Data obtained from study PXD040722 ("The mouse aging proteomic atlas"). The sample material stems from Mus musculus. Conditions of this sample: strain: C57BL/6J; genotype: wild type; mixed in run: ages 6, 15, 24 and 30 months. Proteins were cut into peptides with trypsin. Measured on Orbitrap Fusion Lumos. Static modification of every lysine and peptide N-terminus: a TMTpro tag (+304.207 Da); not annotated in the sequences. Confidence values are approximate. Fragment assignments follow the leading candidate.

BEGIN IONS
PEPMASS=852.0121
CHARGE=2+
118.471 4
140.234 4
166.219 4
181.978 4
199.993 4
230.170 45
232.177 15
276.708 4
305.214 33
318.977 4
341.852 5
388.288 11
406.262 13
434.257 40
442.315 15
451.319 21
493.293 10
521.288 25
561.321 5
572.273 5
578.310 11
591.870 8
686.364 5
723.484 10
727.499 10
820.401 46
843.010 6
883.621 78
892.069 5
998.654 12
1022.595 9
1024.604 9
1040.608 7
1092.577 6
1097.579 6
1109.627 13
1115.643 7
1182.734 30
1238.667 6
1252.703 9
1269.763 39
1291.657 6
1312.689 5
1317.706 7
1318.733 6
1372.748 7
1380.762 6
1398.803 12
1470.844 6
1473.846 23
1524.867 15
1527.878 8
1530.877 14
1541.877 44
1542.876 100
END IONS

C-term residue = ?
It is lysine (K).

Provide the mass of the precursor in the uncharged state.
1702.010 Da, from (m/z − 1.00728) × 2.

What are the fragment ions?
y1 +K 451.32, y2 +K 883.62, y3 +D 998.65, y5 +PS 1182.73, y5 2+ 591.87, y6 +S 1269.76, b1 +E 434.26, b2 +S 521.29, b5 +PSD 820.40, b6 +K 1252.70, a1 406.26, a2 493.29, parent-H2O 2+ 843.01, cleaved tag 305.21

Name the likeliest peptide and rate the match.
ESPSDKK
P(correct): 0.95
Competing matches: -

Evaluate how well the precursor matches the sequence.
That is an error of +0.8 ppm, since the calculated m/z is 852.0114.

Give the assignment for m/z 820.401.
m/z 820.401 is due to b5, that is, the first 5 residues (ESPSD), charge 1+.